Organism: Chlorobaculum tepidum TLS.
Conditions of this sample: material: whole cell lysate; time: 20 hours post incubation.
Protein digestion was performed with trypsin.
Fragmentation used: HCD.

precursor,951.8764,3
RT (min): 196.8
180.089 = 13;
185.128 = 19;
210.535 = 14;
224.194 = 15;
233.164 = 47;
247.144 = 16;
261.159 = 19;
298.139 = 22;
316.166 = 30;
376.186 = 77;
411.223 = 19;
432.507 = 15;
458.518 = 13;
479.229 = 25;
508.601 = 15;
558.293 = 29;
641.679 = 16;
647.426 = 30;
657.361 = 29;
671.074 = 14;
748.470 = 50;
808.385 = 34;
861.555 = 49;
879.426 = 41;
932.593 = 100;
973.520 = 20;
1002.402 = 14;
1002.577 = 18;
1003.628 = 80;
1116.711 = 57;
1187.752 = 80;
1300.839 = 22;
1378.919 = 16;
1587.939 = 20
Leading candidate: FLDVTVPAFYITDAIALAAITFLVLR
Match probability: 90%
Formula: C139H217N29O35 | Error: -0.6 ppm | Intensity explained: 71% | Bond coverage: 11 of 25 | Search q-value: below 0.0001 | Residues whose order the peaks leave open: F1-L2, V4-I11, T12-A14, F22-R26
Matched peaks: y_5+ at 647.426; y_6+ at 748.470; y_7+ at 861.555; y_8+ at 932.593; y_9+ at 1003.628; y_10+ at 1116.711; y_11+ at 1187.752; y_12+ at 1300.839; y_15+ at 1587.939; b_2+ at 261.159; b_3+ at 376.186; b_5-H2O+ at 558.293; b_6-H2O+ at 657.361; a_2+ at 233.164; int. AI at 185.128; int. PAF at 316.166; int. PAFY at 479.229